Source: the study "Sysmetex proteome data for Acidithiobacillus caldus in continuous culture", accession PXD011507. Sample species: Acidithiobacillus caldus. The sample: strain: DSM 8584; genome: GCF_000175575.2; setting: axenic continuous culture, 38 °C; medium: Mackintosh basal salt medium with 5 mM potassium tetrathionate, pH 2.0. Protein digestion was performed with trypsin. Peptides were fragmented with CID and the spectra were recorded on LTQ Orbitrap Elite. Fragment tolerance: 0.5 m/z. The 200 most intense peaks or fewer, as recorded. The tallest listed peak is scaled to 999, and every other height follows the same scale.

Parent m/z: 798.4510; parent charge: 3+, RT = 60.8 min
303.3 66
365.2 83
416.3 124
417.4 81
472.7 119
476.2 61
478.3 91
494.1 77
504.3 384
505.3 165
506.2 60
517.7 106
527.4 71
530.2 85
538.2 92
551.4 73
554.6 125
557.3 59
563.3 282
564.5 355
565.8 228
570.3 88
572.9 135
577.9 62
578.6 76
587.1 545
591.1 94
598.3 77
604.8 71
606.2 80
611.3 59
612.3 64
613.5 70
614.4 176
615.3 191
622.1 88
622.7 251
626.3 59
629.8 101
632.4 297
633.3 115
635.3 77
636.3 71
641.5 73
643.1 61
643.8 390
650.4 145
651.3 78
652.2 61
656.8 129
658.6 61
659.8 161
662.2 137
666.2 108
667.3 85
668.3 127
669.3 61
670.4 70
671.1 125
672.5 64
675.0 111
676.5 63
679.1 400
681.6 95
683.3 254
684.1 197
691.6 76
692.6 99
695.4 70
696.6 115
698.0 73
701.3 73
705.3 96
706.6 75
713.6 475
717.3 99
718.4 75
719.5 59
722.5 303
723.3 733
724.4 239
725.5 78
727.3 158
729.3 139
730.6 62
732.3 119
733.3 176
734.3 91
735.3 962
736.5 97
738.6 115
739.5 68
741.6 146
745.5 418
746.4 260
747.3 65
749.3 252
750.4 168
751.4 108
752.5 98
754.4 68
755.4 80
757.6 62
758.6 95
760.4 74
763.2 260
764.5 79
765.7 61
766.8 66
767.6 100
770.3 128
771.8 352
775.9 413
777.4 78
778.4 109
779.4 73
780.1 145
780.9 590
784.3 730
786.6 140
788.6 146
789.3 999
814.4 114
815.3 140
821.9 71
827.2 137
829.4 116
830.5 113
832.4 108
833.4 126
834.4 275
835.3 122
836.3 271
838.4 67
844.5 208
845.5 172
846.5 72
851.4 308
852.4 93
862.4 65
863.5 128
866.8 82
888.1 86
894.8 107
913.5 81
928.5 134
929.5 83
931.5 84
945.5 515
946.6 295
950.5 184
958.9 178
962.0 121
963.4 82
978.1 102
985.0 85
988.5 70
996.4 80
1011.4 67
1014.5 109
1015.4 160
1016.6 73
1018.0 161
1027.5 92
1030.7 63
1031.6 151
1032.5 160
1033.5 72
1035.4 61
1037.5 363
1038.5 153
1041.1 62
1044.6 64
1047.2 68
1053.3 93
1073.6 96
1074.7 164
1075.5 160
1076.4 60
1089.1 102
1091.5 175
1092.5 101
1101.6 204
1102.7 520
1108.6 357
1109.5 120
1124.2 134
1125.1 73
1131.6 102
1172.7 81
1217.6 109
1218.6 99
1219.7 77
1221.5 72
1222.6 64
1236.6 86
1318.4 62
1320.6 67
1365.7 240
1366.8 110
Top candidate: [Carbamyl]-ALHLKEPVGALIASVQPHEAAAK
Certainty: medium
Interpreted peaks:
* 365.2 = b3
* 478.3 = b4
* 587.1 = b11^2
* 611.3 = y12^2
* 626.3 = y6
* 643.8 = b12^2
* 679.1 = b13^2
* 705.3 = y7-H2O
* 717.3 = b6-H2O
* 722.5 = b14^2
* 723.3 = y7
* 724.4 = y7 13C
* 735.3 = b6
* 771.8 = b15^2
* 814.4 = b7-H2O
* 832.4 = b7
* 833.4 = y8-H2O
* 834.4 = y8-NH3
* 835.3 = y8-NH3 13C
* 851.4 = y8
* 852.4 = y8 13C
* 913.5 = b8-H2O
* 931.5 = b8
* 950.5 = y9
* 988.5 = b9
* 1037.5 = y10
* 1038.5 = y10 13C
* 1053.3 = b20^2
* 1108.6 = y11
* 1109.5 = y11 13C
* 1124.2 = b22^2
* 1172.7 = b11
* 1221.5 = y12
* 1222.6 = y12 13C